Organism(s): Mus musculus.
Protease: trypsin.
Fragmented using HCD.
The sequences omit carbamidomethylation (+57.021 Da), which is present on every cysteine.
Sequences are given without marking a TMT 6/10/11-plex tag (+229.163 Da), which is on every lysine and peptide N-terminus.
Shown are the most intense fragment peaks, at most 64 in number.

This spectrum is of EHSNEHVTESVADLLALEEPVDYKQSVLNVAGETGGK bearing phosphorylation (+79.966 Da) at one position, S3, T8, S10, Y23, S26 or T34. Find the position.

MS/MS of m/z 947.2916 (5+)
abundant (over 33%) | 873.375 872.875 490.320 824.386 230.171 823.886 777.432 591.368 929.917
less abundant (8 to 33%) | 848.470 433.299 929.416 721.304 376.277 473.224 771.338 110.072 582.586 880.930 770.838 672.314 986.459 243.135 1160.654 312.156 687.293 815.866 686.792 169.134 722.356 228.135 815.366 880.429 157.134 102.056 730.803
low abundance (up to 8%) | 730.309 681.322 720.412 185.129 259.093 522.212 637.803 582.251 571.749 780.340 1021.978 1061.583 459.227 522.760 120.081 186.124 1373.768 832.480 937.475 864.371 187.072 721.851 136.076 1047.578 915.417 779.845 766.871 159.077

Supporting ion data: b6 2+ at 522.212 and b7 2+ at 571.749. Fit: S3, not T8. Evidence: b6 2+ at 522.212, b7 2+ at 571.749 and b9 2+ at 686.792. Fits S3. Does not fit S10. S3 fits b13 2+ at 872.875, b14 2+ at 929.416 and y18 2+ at 1160.654; the alternative, Y23, fails to. The modification is on S3: EHS[Phospho]NEHVTESVADLLALEEPVDYKQSVLNVAGETGGK.

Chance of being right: 0.99
Labelled peaks: 873.375 [b13 2+ M+1] | 872.875 [b13 2+] | 490.320 [y3] | 824.386 [b13-H3PO4 2+ M+1] | 230.171 [intact tag] | 823.886 [b13-H3PO4 2+] | 777.432 [y6] | 591.368 [y4] | 929.917 [b14 2+ M+1] | 848.470 [y7] | 433.299 [y2] | 929.416 [b14 2+] | 721.304 [b10-H2O 2+] | 376.277 [y1] | 473.224 [b6-H3PO4 2+] | 771.338 [b11-H2O 2+ M+1] | 110.072 [Imm-H] | 880.930 [b14-H3PO4 2+ M+1] | 770.838 [b11-H2O 2+] | 243.135 [int. LE] | 1160.654 [y18 2+] | 312.156 [int. PVD] | 687.293 [b9 2+ M+1] | 815.866 [b12 2+ M+1] | 686.792 [b9 2+] | 228.135 [int. LN] | 815.366 [b12 2+] | 880.429 [b14-H3PO4 2+] | 157.134 [int. LA-CO] | 102.056 [Imm-E] | 730.309 [b10 2+] | 681.322 [b16 3+] | 720.412 [y5] | 185.129 [int. LA] | 259.093 [int. EE] | 522.212 [b6 2+] | 637.803 [b9-H3PO4 2+] | 582.251 [b13 3+] | 571.749 [b7 2+] | 1061.583 [y9] | 522.760 [b7-H3PO4 2+] | 832.480 [int. PVDYK] | 187.072 [int. AD] | 136.076 [Imm-Y] | 779.845 [b11 2+] | 159.077 [int. TG]